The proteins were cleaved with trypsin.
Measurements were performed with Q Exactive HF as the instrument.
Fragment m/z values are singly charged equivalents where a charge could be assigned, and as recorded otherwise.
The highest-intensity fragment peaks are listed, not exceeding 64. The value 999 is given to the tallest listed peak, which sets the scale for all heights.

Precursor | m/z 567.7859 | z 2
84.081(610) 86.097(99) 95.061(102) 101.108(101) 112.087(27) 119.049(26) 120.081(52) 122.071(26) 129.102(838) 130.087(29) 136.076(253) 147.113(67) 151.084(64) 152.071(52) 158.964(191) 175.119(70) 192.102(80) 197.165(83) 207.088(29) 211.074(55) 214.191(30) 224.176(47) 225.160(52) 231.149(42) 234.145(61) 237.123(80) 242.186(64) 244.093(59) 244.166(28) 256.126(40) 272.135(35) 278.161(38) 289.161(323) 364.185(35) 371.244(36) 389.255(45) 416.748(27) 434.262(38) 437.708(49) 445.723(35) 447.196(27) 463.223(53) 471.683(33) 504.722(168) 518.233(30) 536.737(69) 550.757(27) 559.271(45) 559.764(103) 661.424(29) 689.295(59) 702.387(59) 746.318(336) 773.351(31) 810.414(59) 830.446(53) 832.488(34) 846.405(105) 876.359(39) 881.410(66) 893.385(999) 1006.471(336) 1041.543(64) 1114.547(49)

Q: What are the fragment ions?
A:
175.119  y1
289.161  y2
518.233  y4
689.295  y6
746.318  y7
893.385  y8
447.196  y8^2
1006.471  y9
242.186  b2
389.255  b3
846.405  b8
272.135  y2-NH3
876.359  y8-NH3
224.176  b2-H2O
225.160  b2-NH3
371.244  b3-H2O
101.108  a1
214.191  a2
559.271  parent-NH3^2
84.081  imm. K-NH3
86.097  imm. L/I
112.087  imm. R-NH3
120.081  imm. F

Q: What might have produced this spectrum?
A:
1. KLFGGNNDNR | almost certain

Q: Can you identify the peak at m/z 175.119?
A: Assignment for m/z 175.119: y1, i.e. the last residue (R), charge 1+.

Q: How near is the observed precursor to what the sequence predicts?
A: The m/z should be 567.7862 in theory, so the error is -0.5 ppm.